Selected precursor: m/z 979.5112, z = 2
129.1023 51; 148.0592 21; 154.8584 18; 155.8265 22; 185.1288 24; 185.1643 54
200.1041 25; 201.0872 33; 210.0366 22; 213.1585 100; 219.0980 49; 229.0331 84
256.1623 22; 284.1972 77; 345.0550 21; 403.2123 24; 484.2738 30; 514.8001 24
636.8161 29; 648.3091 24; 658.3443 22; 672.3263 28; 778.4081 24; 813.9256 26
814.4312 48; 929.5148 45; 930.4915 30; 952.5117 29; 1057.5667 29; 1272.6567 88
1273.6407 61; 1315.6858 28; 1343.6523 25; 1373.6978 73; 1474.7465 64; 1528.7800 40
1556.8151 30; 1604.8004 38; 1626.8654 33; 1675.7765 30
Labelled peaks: 148.06 is y(1) +E | 219.10 is y(2) +A | 403.21 is y(4) +AI | 929.51 is y(8) | 1057.57 is y(9) +Q | 1272.66 is y(11) +SQ | 1373.70 is y(12) +T | 1474.75 is y(13) +T | 213.16 is b(2) +VL | 284.20 is b(3) +A | 484.27 is b(5) +AE | 778.41 is b(14)++ | 1626.87 is b(15) +A | 813.93 is b(15)++ | 201.09 is y(2)-H2O | 185.16 is a(2) | 185.13 is LA internal | 200.10 is QA internal | 814.43 is b(15)++ isotope
Hits:
#1 VLAAETTSQQERLQAIAE [0.99]
Elemental formula: C82H140N24O31
Monoisotopic mass: 1957.0116 Da
Precursor mass error: -1.9 ppm
Bond coverage: 11 of 17
Species: Homo sapiens
Peptide ends: one end was not made by the enzyme
Order not fixed by the main ion series: V1-L2, A4-E5, S8-Q9, E11-Q14

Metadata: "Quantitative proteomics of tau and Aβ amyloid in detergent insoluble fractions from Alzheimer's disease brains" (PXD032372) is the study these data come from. The sample material stems from Homo sapiens. Experimental condition: material: frontal cortex; clinical group: Alzheimer's disease. Proteins were digested with Lys-N. Acquired on Orbitrap Eclipse with HCD.